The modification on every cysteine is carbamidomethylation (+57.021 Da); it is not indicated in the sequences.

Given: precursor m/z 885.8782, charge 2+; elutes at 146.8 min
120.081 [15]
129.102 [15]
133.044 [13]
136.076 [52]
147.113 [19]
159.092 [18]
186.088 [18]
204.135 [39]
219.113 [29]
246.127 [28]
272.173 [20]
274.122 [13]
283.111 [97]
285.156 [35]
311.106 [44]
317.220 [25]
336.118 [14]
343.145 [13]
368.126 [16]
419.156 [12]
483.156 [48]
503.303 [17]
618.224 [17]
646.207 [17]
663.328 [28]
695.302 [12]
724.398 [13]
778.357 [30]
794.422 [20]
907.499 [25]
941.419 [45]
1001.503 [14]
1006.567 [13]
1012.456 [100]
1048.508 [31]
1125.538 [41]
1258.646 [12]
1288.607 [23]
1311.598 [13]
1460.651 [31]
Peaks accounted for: 147.113 is y1; 204.135 is y2; 317.220 is y3; 503.303 is y4; 663.328 is y5; 778.357 is y6; 941.419 is y7; 1012.456 is y8; 1125.538 is y9; 1288.607 is y10; 1460.651 is y12; 311.106 is b2; 368.126 is b3; 483.156 is b4; 129.102 is y1-H2O; 419.156 is b4-CH4SO; 695.302 is b6-CH4SO; 283.111 is a2; 336.118 is int YGD; 133.044 is imm C(cam); 136.076 is imm Y; 159.092 is imm W
Peptide candidates:
1) M(+15.99)YGDYIAYDCWLGK (almost certain)
Mods: oxidation on M1
Error: -0.6 ppm
Matched intensity: 68%
Bond coverage: 12 of 13
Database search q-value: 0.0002
Residues whose order the peaks leave open: M1-Y2

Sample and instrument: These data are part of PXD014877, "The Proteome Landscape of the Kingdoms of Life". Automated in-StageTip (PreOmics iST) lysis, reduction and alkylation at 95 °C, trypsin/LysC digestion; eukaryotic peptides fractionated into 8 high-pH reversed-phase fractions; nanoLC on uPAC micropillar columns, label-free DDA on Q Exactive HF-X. Sample conditions: organism: Gallus gallus; fraction: high-pH fraction 7. Proteins were cut into peptides with trypsin. MS/MS fragmentation: HCD.